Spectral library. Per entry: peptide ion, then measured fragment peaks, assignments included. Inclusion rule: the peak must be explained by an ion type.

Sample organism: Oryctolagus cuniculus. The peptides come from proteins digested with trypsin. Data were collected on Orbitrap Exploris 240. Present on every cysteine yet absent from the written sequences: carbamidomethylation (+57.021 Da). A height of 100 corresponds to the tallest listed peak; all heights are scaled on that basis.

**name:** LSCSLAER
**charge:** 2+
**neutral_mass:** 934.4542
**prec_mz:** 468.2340
112.087 | 7 <immonium R-NH3>
133.043 | 35 <immonium C(cam)>
158.092 | 8 <y1-NH3>
173.093 | 14 <internal-AE-CO>
173.129 | 43 <a2>
175.119 | 58 <y1>
183.113 | 5 <b2-H2O>
201.087 | 8 <internal-AE>
201.124 | 20 <b2>
220.075 | 10 <internal-SC-CO>
248.070 | 13 <internal-SC>
287.136 | 6 <y2-NH3>
304.163 | 8 <y2>
335.105 | 5 <internal-SCS>
343.144 | 12 <b3-H2O>
358.172 | 9 <y3-NH3>
361.153 | 5 <b3>
368.180 | 4 <y6++>
375.199 | 28 <y3>
471.262 | 4 <y4-NH3>
488.284 | 31 <y4>
575.315 | 80 <y5>
718.325 | 6 <y6-NH3>
735.346 | 79 <y6>
804.367 | 12 <y7-H2O>
822.378 | 100 <y7>
Est. probability: 0.99

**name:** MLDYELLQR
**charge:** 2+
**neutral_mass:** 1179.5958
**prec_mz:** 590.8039
136.076 | 100 <immonium Y>
158.093 | 8 <y1-NH3>
175.119 | 47 <y1>
201.124 | 14 <internal-LD-CO>
217.137 | 98 <a2>
229.117 | 8 <internal-LD>
245.132 | 16 <b2>
286.152 | 10 <y2-NH3>
303.178 | 9 <y2>
360.159 | 13 <b3>
416.263 | 11 <y3>
521.224 | 10 <internal-LDYE>
529.347 | 25 <y4>
658.392 | 23 <y5>
821.451 | 46 <y6>
936.480 | 88 <y7>
1049.567 | 23 <y8>
Est. probability: 0.99

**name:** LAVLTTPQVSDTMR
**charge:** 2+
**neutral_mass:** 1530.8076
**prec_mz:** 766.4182
157.134 | 13 <a2>
175.119 | 38 <y1>
185.129 | 47 <b2>
284.197 | 33 <b3>
407.209 | 13 <y3>
467.232 | 12 <y8++>
609.268 | 9 <y5>
933.447 | 100 <y8>
1034.493 | 28 <y9>
1135.543 | 58 <y10>
1248.629 | 22 <y11>
Est. probability: 0.90

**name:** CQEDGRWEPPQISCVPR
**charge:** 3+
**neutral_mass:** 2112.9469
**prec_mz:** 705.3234
133.043 | 60 <a1>
159.092 | 18 <immonium W>
175.119 | 20 <y1>
195.113 | 11 <internal-PP>
201.123 | 11 <internal-IS>
226.119 | 27 <internal-PQ>
255.145 | 28 <y2-NH3>
272.069 | 15 <b2-NH3>
272.173 | 27 <y2>
289.097 | 32 <b2>
323.172 | 21 <internal-PPQ>
470.242 | 10 <y8-NH3++>
478.753 | 34 <y8++>
527.280 | 84 <y9++>
529.250 | 15 <internal-GRWE>
531.273 | 14 <y4>
571.225 | 10 <b9-NH3++>
579.735 | 12 <b9++>
618.303 | 100 <y5>
731.388 | 79 <y6>
746.291 | 19 <b6>
791.403 | 43 <y13++>
842.422 | 27 <y7-NH3>
848.916 | 28 <y14++>
859.447 | 48 <y7>
904.931 | 15 <y15-NH3++>
913.438 | 65 <y15++>
956.500 | 99 <y8>
968.956 | 14 <y16-NH3++>
977.468 | 10 <y16++>
1033.416 | 40 <a8>
1044.386 | 22 <b8-NH3>
1053.553 | 75 <y9>
1061.413 | 94 <b8>
Est. probability: 0.99